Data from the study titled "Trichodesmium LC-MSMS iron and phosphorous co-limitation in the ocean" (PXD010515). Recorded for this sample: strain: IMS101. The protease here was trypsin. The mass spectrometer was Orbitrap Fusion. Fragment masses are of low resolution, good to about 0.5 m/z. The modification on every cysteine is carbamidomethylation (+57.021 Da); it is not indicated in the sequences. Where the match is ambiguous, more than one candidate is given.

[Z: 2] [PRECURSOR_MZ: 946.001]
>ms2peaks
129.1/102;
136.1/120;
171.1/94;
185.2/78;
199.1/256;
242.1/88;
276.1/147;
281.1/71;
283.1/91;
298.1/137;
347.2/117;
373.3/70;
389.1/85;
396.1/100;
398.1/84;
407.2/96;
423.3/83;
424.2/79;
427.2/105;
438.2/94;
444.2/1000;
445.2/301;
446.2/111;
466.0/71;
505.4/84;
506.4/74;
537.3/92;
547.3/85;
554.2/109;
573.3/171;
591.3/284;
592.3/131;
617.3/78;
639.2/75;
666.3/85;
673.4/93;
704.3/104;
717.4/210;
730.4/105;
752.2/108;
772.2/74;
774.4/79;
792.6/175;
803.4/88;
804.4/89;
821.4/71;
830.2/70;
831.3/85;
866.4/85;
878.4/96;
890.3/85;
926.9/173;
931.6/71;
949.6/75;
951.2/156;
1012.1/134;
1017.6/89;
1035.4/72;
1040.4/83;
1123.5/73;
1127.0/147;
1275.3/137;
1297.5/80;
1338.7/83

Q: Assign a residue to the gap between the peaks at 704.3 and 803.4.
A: Spacing 99.1 -> valine (V), residue mass 99.1.

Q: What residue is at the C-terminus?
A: That is lysine (K).

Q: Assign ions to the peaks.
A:
m/z 276.1: y2
m/z 347.2: y3
m/z 444.2: y4
m/z 591.3: y5
m/z 704.3: y6
m/z 803.4: y7
m/z 931.6: y8
m/z 804.4: y14^2
m/z 398.1: b4
m/z 554.2: b6
m/z 129.1: y1-H2O
m/z 573.3: y5-H2O
m/z 438.2: b5-NH3
m/z 537.3: b6-NH3
m/z 666.3: b7-NH3
m/z 199.1: a2
m/z 427.2: a5 or y4-NH3
m/z 136.1: imm. Y
m/z 445.2: y4 isotope
m/z 592.3: y5 isotope

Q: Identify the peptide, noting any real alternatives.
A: ILGNGVENYQVLFPAEK [near certain]

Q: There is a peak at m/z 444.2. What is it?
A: m/z 444.2 is identified as y4, representing the last 4 residues (PAEK), charge 1+.

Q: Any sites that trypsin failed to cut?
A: No, none.

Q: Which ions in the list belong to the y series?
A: y2, y3, y4, y5, y6, y7, y8 and y14.

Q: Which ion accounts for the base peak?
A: m/z 444.2: y4, the last 4 residues (PAEK), charge 1+.